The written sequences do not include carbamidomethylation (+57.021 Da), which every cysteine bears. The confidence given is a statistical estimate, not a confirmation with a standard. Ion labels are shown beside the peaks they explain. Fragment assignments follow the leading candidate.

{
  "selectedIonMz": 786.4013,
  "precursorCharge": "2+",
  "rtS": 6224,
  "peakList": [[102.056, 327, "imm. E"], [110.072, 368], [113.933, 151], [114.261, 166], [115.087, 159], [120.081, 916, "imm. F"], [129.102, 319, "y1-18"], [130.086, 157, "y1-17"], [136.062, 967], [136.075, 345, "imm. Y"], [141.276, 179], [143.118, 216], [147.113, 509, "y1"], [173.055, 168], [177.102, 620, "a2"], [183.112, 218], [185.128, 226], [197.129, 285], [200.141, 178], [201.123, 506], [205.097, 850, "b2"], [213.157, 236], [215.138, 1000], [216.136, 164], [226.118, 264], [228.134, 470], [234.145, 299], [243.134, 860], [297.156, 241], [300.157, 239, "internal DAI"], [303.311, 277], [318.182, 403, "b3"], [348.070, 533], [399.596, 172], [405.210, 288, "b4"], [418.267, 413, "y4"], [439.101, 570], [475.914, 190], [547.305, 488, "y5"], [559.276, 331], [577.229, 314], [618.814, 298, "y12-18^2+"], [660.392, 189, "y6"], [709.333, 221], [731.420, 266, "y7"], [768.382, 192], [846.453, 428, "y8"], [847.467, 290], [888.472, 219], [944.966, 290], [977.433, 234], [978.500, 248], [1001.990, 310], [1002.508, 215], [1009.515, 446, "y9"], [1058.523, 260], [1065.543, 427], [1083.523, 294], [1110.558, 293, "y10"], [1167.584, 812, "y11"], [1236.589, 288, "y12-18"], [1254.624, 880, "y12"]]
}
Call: GFISGTYDAIEGTIK
P(correct): 99%
Mods: none
Theoretical neutral mass: 1570.7879 Da
Backbone bonds with an ion: 11 of 14
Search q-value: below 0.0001
Observed mass: 1570.788 Da

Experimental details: The digesting enzyme was trypsin. Fragmentation by HCD.